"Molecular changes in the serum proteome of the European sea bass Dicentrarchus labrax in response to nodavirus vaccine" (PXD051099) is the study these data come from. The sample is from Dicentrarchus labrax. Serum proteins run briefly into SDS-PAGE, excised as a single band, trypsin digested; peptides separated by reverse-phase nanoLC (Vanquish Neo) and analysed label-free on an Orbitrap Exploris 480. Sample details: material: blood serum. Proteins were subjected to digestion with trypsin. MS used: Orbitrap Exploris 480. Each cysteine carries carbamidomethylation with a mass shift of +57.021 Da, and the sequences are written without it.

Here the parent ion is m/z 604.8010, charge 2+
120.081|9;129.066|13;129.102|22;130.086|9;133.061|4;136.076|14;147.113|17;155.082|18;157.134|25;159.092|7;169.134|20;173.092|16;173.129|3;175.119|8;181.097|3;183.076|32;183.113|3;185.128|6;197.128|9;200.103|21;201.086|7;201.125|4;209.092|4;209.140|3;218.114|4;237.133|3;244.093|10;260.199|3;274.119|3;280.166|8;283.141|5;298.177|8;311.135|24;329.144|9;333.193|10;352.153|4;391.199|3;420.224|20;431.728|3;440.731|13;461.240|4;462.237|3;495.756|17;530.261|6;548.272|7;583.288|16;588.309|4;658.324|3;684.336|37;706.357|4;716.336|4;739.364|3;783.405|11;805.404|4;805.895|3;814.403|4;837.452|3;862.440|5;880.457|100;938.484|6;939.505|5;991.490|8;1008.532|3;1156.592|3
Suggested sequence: EAQPVTYSWK [99%]
Theoretical neutral mass: 1207.5873 Da
Mass error: +0.1 ppm
Matched intensity: 73%
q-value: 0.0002
Peak identities:
y(1)	147.113
y(2)	333.193
y(3)	420.224
y(4)	583.288
y(5)	684.336
y(6)	783.405
y(7)	880.457
y(7)++	440.731
b(2)	201.086
b(3)	329.144
y(1)-H2O	129.102
y(1)-NH3	130.086
y(7)-H2O	862.440
y(7)-H2O++	431.728
y(8)-NH3	991.490
y(8)-H2O++	495.756
b(2)-H2O	183.076
b(3)-H2O	311.135
a(2)	173.092
PV-CO internal	169.134
VT-CO internal	173.129
VT-H2O internal	183.113
PV internal	197.128
AQ internal	200.103
VT internal	201.125
SW internal	274.119
PVT-H2O internal	280.166
PVT internal	298.177
TYS internal	352.153
PVTY internal	461.240
PVTYS internal	548.272
immonium Y	136.076
immonium W	159.092